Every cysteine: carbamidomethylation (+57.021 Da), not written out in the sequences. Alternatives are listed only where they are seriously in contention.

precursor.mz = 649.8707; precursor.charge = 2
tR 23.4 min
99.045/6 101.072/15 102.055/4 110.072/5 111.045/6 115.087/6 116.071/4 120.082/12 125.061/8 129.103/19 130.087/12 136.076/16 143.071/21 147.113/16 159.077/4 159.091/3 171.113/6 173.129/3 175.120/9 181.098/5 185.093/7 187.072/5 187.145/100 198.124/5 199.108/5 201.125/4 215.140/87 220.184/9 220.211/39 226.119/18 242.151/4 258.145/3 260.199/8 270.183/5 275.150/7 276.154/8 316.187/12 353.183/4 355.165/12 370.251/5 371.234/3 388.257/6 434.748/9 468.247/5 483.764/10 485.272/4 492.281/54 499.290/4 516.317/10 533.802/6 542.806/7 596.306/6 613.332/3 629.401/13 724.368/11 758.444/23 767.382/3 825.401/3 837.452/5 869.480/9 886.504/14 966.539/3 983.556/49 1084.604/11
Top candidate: TLTPQELQQLK [99%]
Modifications: none | Precursor mass error: +2.1 ppm | Explained intensity: 73% | Bond coverage: 9 of 10 | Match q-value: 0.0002
Annotation: immonium Q at 101.07, immonium E at 102.06, y1-H2O at 129.10, y1-NH3 at 130.09, y1 at 147.11, internal TP-CO at 171.11, internal TP-H2O at 181.10, a2 at 187.15, internal PQ-CO at 198.12, internal TP at 199.11, b2 at 215.14, internal PQ at 226.12, internal LQ at 242.15, y2 at 260.20, b3 at 316.19, internal PQE at 355.17, y3-NH3 at 371.23, y3 at 388.26, y7-H2O++ at 434.75, internal PQEL at 468.25, y8-NH3++ at 483.76, y8++ at 492.28, y4-NH3 at 499.29, y4 at 516.32, y9-H2O++ at 533.80, y9++ at 542.81, internal PQELQ at 596.31, y5 at 629.40, internal PQELQQ at 724.37, y6 at 758.44, y7-NH3 at 869.48, y7 at 886.50, y8-NH3 at 966.54, y8 at 983.56, y9 at 1084.60

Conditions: Sample: Toxoplasma gondii RH. Digested with trypsin. Spectra from Q Exactive HF, fragmentation method HCD.